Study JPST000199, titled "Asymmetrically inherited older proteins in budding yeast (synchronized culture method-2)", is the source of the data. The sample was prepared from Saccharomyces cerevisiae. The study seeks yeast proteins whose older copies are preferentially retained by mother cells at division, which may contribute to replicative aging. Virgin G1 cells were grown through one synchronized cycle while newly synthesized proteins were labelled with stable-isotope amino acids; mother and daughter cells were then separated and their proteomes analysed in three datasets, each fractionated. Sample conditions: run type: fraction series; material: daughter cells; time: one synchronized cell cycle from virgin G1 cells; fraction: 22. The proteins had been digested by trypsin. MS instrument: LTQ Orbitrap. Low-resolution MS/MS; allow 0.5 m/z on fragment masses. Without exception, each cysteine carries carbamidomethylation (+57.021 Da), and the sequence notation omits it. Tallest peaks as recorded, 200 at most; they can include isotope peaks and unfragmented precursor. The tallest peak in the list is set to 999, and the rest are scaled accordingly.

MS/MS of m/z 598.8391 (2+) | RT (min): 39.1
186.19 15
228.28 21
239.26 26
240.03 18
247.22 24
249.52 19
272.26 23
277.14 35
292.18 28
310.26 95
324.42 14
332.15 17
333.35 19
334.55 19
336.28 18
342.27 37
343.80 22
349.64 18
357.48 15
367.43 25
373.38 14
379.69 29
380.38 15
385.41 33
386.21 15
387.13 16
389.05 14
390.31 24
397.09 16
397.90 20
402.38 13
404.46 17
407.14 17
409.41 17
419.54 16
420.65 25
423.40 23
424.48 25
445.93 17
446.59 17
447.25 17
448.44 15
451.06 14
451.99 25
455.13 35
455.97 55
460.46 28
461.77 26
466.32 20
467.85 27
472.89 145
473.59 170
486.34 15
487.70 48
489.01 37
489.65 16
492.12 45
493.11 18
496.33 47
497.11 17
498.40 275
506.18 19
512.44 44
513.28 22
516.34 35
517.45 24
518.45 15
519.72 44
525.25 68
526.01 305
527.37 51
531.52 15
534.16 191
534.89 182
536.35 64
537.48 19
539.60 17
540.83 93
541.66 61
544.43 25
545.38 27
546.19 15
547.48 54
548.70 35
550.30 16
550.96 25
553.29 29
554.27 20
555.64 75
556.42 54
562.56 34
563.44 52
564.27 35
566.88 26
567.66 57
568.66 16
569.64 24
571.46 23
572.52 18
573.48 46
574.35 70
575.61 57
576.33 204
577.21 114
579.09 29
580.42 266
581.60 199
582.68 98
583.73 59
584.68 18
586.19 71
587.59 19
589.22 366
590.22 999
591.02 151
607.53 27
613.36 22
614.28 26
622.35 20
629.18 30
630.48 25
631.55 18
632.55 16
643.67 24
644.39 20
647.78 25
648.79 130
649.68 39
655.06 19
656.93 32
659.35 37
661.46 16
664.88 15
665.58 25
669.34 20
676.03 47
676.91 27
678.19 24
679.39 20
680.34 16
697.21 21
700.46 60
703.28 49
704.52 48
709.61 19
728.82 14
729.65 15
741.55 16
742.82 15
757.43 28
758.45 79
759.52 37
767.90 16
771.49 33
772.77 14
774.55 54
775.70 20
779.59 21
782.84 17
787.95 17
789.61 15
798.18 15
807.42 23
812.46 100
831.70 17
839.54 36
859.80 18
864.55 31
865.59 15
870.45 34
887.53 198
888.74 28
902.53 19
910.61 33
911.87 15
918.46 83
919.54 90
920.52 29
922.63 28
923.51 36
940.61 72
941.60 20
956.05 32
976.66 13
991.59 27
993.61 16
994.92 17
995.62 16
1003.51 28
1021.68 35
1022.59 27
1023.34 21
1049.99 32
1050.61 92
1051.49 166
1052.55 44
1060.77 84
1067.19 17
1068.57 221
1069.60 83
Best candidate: KQQFELIYK (very strong, 99%)
Modified residues: none | Formula: C57H89N13O15 | Monoisotopic mass: 1195.6601 Da | Precursor mass error: +3.0 ppm | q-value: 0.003 | Protein match: Translation initiation factor eIF2B subunit gamma (GCD1, P09032) | Organism: Saccharomyces cerevisiae | Measured neutral mass: 1195.664 Da
Ion assignments: 310.26 (y2), 536.35 (y4), 812.46 (y6), 940.61 (y7), 1068.57 (y8), 534.89 (y8(2+)), 887.53 (b7), 1050.61 (b8), 292.18 (y2-18), 923.51 (y7-17), 1051.49 (y8-17), 239.26 (b2-18), 757.43 (b6-17), 526.01 (b8(2+) or y8-18(2+)), 590.22 (prec-18(2+)), 537.48 (y4 M+1), 941.60 (y7 M+1), 1052.55 (y8-17 M+1), 1069.60 (y8 M+1)